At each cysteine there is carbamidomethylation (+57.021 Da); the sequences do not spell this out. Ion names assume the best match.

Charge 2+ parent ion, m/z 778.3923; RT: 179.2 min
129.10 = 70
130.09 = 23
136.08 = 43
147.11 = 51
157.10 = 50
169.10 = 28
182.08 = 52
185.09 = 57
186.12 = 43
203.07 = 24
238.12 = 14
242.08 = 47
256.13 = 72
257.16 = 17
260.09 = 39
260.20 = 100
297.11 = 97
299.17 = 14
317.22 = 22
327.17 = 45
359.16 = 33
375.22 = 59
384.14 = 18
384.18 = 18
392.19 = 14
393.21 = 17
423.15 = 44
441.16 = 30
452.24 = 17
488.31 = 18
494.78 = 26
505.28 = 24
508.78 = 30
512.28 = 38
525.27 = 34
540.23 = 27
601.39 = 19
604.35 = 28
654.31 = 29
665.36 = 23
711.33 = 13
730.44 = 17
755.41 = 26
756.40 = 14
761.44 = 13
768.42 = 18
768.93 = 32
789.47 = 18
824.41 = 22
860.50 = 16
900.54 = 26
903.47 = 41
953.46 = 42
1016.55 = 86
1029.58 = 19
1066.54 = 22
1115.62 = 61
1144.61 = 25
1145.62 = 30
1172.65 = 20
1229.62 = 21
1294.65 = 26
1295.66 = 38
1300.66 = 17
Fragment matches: {"y(1)": 182.08, "y(2)": 297.11, "y(3)": 384.14, "y(4)": 441.16, "y(5)": 540.23, "y(11)": 1229.62, "y(12)": 1300.66, "b(2)": 185.09, "b(3)": 256.13, "b(4)": 327.17, "b(6)": 512.28, "b(8)": 756.40, "b(9)": 903.47, "b(9)++": 452.24, "b(10)": 1016.55, "b(10)++": 508.78, "b(11)": 1115.62, "b(12)": 1172.65, "y(4)-H2O": 423.15, "b(3)-H2O": 238.12, "a(2)": 157.10, "a(4)": 299.17, "internal-PA": 169.10, "internal-GK": 186.12, "internal-SD": 203.07, "internal-GSD-H2O": 242.08, "internal-AGK": 257.16, "internal-GSD": 260.09, "internal-VGSD": 359.16, "internal-PFF": 392.19, "internal-PFFL": 505.28, "internal-PFFLV": 604.35, "imm. Y": 136.08}
Sequence: SPAAGKPFFLVGSDY
Confidence: 99%
Other candidates: none
Chemical formula: C74H106N16O21; Calculated monoisotopic mass: 1554.7718 Da; Matched intensity: 57%; Bond coverage: 11 of 14; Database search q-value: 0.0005; Precursor neutral mass: 1554.770 Da; Termini: one end was not made by the enzyme

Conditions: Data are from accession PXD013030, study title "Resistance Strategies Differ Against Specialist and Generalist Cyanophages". Sample details: organism: Synechococcus; treatment: cyanophage infection. enzyme=trypsin. Spectra from Q Exactive, fragmentation method HCD.